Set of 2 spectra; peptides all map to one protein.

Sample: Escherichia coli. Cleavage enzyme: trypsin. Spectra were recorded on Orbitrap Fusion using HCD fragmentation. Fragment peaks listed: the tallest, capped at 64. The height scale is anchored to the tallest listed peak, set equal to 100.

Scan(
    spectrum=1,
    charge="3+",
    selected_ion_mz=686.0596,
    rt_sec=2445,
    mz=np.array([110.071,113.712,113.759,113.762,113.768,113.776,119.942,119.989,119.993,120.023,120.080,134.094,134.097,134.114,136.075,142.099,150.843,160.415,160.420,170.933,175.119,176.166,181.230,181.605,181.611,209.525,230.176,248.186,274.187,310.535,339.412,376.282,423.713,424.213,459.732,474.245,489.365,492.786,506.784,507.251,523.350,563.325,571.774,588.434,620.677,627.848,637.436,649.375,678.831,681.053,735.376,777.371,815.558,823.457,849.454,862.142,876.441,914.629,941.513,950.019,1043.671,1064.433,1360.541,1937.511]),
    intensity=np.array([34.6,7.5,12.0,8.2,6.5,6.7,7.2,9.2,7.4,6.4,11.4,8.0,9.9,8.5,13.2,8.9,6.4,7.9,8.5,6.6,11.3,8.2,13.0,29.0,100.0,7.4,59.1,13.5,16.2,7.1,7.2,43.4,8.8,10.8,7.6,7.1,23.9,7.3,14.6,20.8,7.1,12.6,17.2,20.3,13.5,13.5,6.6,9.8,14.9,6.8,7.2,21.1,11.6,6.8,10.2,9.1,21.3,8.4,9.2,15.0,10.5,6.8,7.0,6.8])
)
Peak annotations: y1 = 376.282; y2 = 489.365; y3 = 588.434; y5 = 815.558; y6 = 914.629; y7 = 1043.671; b5 = 777.371; b6 = 876.441; b7^2 = 507.251; b8^2 = 571.774; imm(H) = 110.071
Likeliest peptide: [TMT6plex]-MTEGEVHEVNIVLK[TMT6plex], probability 99%

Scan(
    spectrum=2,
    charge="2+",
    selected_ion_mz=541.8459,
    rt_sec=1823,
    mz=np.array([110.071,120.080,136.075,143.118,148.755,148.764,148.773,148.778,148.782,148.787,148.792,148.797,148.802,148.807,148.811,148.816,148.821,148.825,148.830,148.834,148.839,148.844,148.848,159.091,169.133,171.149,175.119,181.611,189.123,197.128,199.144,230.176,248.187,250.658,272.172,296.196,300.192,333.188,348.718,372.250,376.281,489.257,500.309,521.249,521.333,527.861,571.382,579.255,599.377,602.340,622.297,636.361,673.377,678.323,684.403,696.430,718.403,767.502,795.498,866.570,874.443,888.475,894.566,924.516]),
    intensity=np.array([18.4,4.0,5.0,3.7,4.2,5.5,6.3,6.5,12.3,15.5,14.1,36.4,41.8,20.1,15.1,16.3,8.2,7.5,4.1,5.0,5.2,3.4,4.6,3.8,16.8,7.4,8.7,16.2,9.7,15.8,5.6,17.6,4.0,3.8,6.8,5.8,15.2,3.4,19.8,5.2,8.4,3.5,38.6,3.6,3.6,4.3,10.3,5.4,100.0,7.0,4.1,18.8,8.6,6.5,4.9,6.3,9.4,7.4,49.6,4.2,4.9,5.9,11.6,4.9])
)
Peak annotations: y2 = 189.123; b2 = 372.250; b3 = 500.309; b4 = 599.377; b5 = 696.430; b6 = 795.498; b7 = 894.566; a4 = 571.382; a6 = 767.502; a7 = 866.570
Likeliest peptide: [TMT6plex]-AAQVPVVVA, probability 98%

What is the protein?
Translation initiation factor IF-2 (infB, P0A706).

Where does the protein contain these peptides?
AAQVPVVVA (488-496), MTEGEVHEVNIVLK (681-694).

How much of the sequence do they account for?
The covered part amounts to 23 of 890 residues (3%).